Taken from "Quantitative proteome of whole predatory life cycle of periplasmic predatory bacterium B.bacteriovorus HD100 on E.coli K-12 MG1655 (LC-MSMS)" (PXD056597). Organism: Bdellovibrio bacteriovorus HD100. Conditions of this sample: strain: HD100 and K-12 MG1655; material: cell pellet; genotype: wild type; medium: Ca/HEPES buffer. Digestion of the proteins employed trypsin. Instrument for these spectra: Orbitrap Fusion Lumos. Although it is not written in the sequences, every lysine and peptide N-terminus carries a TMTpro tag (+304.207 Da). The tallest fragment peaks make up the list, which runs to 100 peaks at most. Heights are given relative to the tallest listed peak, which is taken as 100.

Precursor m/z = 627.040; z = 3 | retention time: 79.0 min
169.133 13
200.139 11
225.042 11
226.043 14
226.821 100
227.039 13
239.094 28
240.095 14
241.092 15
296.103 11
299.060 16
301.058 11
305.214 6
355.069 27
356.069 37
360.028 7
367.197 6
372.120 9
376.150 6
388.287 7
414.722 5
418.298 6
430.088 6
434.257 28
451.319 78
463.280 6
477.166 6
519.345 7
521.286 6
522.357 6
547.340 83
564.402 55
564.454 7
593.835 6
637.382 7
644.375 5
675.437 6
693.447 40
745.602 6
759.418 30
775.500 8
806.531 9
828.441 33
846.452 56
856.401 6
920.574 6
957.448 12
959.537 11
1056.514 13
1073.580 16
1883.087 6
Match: EIPDSINIEIK (confidence 99%)
Mods: only the fixed ones
Molecular formula: C72[13C]14H145N15[15N]4O26
Bonds covered: 9 of 10
From protein: GP-PDE domain-containing protein (Bd2198, Q6ML24)
Protein positions: 121-131
Organism: Bdellovibrio bacteriovorus
Precursor neutral mass: 1878.098 Da
Order not shown by the fragments: P3-D4
Assignments: 305.21 (cleaved tag), 434.26 (b1+), 451.32 (y1+), 519.35 (a2+), 547.34 (b2+), 564.40 (y2+), 675.44 (y3-H2O+), 693.45 (y3+), 759.42 (b4+), 806.53 (y4+), 828.44 (b5-H2O+), 846.45 (b5+), 920.57 (y5+), 959.54 (b6+), 1073.58 (b7+)